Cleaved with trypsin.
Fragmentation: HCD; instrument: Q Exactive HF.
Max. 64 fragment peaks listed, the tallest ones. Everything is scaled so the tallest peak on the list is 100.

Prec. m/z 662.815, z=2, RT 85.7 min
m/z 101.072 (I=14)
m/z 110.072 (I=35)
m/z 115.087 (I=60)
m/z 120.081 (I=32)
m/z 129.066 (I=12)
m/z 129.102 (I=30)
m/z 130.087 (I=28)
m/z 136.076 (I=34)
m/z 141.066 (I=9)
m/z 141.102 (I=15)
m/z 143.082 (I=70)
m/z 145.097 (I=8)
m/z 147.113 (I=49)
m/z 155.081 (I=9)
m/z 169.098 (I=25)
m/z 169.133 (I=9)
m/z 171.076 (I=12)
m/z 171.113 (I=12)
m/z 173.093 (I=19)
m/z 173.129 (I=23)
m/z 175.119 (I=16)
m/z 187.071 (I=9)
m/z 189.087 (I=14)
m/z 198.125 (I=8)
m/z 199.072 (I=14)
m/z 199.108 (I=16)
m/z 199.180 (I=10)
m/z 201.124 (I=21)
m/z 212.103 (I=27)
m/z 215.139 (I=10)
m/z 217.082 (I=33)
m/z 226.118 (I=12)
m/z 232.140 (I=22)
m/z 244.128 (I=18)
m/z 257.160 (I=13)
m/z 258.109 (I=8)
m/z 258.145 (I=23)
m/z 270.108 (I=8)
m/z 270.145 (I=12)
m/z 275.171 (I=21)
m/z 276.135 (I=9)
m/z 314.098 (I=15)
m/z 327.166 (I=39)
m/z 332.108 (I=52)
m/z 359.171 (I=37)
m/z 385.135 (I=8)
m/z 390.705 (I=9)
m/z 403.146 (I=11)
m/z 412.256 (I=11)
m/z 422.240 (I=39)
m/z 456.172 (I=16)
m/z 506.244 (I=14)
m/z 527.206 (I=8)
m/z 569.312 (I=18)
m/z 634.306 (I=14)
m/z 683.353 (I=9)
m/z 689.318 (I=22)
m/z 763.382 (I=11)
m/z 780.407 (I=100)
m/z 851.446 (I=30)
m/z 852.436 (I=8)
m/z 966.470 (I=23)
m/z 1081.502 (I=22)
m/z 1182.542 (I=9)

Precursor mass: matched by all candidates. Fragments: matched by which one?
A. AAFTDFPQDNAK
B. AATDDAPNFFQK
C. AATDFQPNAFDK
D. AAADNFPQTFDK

B, that is, AATDDAPNFFQK.

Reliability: 99%
Fragment annotation: [(147.113, "y1"), (275.171, "y2"), (422.240, "y3"), (569.312, "y4"), (683.353, "y5"), (780.407, "y6"), (390.705, "y6^2+"), (851.446, "y7"), (966.470, "y8"), (1081.502, "y9"), (1182.542, "y10"), (143.082, "b2"), (244.128, "b3"), (129.102, "y1-H2O"), (130.087, "y1-NH3"), (257.160, "y2-H2O"), (258.145, "y2-NH3"), (763.382, "y6-NH3"), (226.118, "b3-H2O"), (456.172, "b5-H2O"), (527.206, "b6-H2O"), (115.087, "a2"), (141.102, "int(AP-CO)"), (145.097, "int(AT-CO)"), (155.081, "int(AT-H2O)"), (169.098, "int(AP)"), (173.093, "int(AT)"), (187.071, "int(DA)"), (189.087, "int(TD-CO)"), (199.072, "int(TD-H2O)"), (212.103, "int(PN)"), (217.082, "int(TD)"), (276.135, "int(FQ)"), (314.098, "int(TDD-H2O)"), (332.108, "int(TDD)"), (359.171, "int(PNF)"), (403.146, "int(ATDD)"), (506.244, "int(PNFF)"), (101.072, "imm. Q"), (120.081, "imm. F")]